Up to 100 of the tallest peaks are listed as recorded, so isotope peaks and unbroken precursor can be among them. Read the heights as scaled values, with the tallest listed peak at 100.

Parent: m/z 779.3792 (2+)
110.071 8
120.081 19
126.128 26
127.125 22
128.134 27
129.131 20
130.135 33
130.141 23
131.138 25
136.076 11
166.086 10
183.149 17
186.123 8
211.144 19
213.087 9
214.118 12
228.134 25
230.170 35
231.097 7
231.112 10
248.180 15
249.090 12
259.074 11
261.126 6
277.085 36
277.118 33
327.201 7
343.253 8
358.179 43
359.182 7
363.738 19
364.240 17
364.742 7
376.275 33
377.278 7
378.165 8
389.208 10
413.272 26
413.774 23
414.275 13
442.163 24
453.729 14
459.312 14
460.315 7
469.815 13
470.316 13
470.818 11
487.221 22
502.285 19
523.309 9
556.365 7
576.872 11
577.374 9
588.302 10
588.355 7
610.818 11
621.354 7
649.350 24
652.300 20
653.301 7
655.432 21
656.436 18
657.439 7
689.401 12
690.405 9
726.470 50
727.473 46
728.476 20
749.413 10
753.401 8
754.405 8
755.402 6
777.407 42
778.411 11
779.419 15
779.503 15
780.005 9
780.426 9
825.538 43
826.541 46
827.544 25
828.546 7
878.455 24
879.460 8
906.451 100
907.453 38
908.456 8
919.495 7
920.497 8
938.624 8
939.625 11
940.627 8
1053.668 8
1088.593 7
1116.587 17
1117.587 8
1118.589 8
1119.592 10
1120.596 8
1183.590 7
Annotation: 166.09 (y1 +F); 442.16 (y3 +M(ox)E); 652.30 (y5 +PL); 502.29 (b3 +(tmt)-GSQ); 649.35 (b4 +F); 777.41 (b5 +Q); 906.45 (b6 +E); 1116.59 (b8 +PL); 277.12 (y2-18); 378.17 (y3-64); 588.30 (y5-64); 621.35 (a4); 749.41 (a5); 878.46 (a6); 1088.59 (a8); 358.18 (int PLM(ox)); 487.22 (int EPLM(ox)); 120.08 (immonium F); 230.17 (whole tag); 126.13 (reporter); 127.13 (reporter); 128.13 (reporter); 129.13 (reporter); 130.14 (reporter); 130.14 (reporter); 131.14 (reporter); 359.18 (int PLM(ox) 13C); 653.30 (y5 13C); 778.41 (b5 13C); 879.46 (a6 13C); 907.45 (b6 13C); 908.46 (b6 13C2); 1117.59 (b8 13C); 1118.59 (b8 13C2); 1119.59 (b8 13C3)
Interpretation: (tmt)-GSQFQEPLM(ox)EF
ID confidence: 99%
Elemental formula: C67[13C]4H105N14[15N]O22S; Monoisotopic mass: 1556.7384 Da; Error: +3.5 ppm; Share of listed intensity explained: 45%; From protein: Pyruvate:ferredoxin oxidoreductase (nifJ, A0ABX6NC80); Position in protein: 795-805; Organism: Oceanidesulfovibrio marinus; Observed mass: 1556.744 Da; Specificity: one end was not made by the enzyme; Order not fixed by the main ion series: G1-Q3, P7-L8, M9-E10

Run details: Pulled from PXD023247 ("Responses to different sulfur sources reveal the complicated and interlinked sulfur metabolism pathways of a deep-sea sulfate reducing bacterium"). Organism: Oceanidesulfovibrio marinus. Peptides were generated by digestion with trypsin. Recorded with HCD fragmentation (instrument: Q Exactive Plus).